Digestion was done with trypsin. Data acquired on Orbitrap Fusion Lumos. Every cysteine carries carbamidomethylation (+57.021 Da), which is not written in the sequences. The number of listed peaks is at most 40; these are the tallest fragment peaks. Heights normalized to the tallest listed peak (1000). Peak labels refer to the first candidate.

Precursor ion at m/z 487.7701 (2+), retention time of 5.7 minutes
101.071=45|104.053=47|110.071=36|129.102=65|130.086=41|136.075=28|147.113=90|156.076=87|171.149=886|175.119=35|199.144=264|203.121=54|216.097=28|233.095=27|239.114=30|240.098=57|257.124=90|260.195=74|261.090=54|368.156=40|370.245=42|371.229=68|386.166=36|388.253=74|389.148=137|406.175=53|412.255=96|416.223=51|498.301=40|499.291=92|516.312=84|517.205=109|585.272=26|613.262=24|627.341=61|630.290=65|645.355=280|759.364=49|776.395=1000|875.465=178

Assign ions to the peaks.
| m/z | ion |
|---|---|
| 101.071 | immonium Q |
| 104.053 | immonium M |
| 129.102 | y1-H2O |
| 130.086 | y1-NH3 |
| 147.113 | y1 |
| 171.149 | a2 |
| 199.144 | b2 |
| 233.095 | int(ME-CO) |
| 257.124 | int(QQ) |
| 260.195 | y2 |
| 261.090 | int(ME) |
| 368.156 | int(EQQ-H2O) |
| 370.245 | y3-H2O |
| 371.229 | y3-NH3 |
| 386.166 | int(EQQ) |
| 388.253 | y3 |
| 389.148 | int(MEQ) |
| 498.301 | y4-H2O |
| 499.291 | y4-NH3 |
| 516.312 | y4 |
| 517.205 | int(MEQQ) |
| 627.341 | y5-H2O |
| 645.355 | y5 |
| 759.364 | y6-NH3 |
| 776.395 | y6 |
| 875.465 | y7 |

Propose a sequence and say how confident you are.
VVMEQQLK
Estimated confidence: 99%

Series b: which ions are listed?
b2.